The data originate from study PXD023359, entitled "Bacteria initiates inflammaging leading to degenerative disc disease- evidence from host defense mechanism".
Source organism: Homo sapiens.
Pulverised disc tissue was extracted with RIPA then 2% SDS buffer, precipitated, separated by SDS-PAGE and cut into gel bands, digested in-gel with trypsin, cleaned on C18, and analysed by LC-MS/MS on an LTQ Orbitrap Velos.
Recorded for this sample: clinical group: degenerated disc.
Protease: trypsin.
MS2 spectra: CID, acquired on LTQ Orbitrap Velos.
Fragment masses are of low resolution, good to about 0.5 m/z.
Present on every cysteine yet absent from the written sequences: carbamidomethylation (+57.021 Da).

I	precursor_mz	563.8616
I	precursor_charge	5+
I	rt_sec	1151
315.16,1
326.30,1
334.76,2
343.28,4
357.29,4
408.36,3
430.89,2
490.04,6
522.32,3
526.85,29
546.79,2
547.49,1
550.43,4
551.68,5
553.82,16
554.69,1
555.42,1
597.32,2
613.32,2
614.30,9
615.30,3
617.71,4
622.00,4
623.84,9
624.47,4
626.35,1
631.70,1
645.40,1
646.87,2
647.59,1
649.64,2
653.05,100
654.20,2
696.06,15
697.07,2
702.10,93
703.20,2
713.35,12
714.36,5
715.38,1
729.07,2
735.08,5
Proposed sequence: WQQGNVFSCSVMHE[+14.0157]ALHNHYTQK
How sure: less likely
Competing matches: none
Neutral mass: 2814.272 Da
Peak identities:
  653.05 y16(3+)
  702.10 y17(3+)
  713.35 b6
  614.30 b5
  623.84 y15(3+)
  714.36 b6 13C
  615.30 b5 13C
  522.32 y4-17